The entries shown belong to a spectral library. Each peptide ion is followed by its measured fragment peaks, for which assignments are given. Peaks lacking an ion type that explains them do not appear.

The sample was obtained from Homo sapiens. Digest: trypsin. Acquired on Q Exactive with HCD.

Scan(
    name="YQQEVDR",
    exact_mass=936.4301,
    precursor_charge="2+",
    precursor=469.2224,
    ions=[(101.071, 36, "imm. Q"), (136.076, 1000, "imm. Y"), (175.119, 208, "y1"), (275.103, 110, "b2-NH3"), (290.146, 100, "y2"), (292.129, 173, "b2"), (314.657, 35, "y5-H2O++"), (378.686, 116, "y6-H2O++"), (389.214, 107, "y3"), (518.259, 140, "y4"), (628.306, 102, "y5-H2O"), (629.293, 116, "y5-NH3"), (646.316, 485, "y5"), (757.350, 162, "y6-NH3"), (774.381, 55, "y6")]
)
Estimated confidence: 99%

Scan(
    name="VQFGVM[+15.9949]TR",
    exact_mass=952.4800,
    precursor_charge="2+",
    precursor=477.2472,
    ions=[(72.082, 1000, "imm. V"), (120.081, 104, "imm. F"), (175.119, 58, "y1"), (200.139, 47, "a2"), (211.108, 201, "b2-NH3"), (228.134, 415, "b2"), (418.708, 134, "y7-H2O++"), (423.202, 77, "y3"), (515.294, 112, "y5-CH4SO"), (579.292, 214, "y5"), (662.362, 509, "y6-CH4SO"), (726.360, 492, "y6"), (837.389, 39, "y7-NH3")]
)
Estimated confidence: 99%

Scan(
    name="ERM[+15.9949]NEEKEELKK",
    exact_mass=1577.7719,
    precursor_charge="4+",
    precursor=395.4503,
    ions=[(129.103, 1000, "y1-H2O"), (130.087, 255, "y1-NH3"), (147.113, 406, "y1"), (194.650, 575, "y3++"), (208.092, 106, "b3-H2O++"), (268.141, 224, "b2-H2O"), (275.208, 217, "y2"), (314.687, 150, "y5-H2O++"), (379.452, 179, "prec-CH4SO++++"), (387.741, 138, "y6++"), (390.948, 297, "prec-H2O++++"), (391.198, 337, "prec-NH3++++"), (443.257, 348, "y7-H2O++"), (452.261, 117, "y7++"), (507.778, 389, "y8-H2O++"), (529.221, 163, "b4-H2O"), (547.229, 131, "b4"), (646.379, 165, "y5")]
)
Estimated confidence: 99%

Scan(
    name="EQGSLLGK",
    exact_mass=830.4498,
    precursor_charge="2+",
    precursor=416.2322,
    ions=[(84.045, 433, "imm. E-H2O"), (84.081, 129, "imm. K-NH3"), (86.097, 438, "imm. L/I"), (102.055, 233, "a1"), (129.102, 178, "y1-H2O"), (147.113, 197, "y1"), (186.124, 116, "y2-H2O"), (204.134, 1000, "y2"), (240.098, 508, "b2-H2O"), (240.134, 127, "int. GSL-H2O"), (258.145, 116, "int. GSL"), (317.218, 448, "y3"), (342.706, 83, "y7-H2O++"), (430.303, 187, "y4"), (574.356, 729, "y6"), (685.389, 98, "y7-NH3")]
)
Estimated confidence: 99%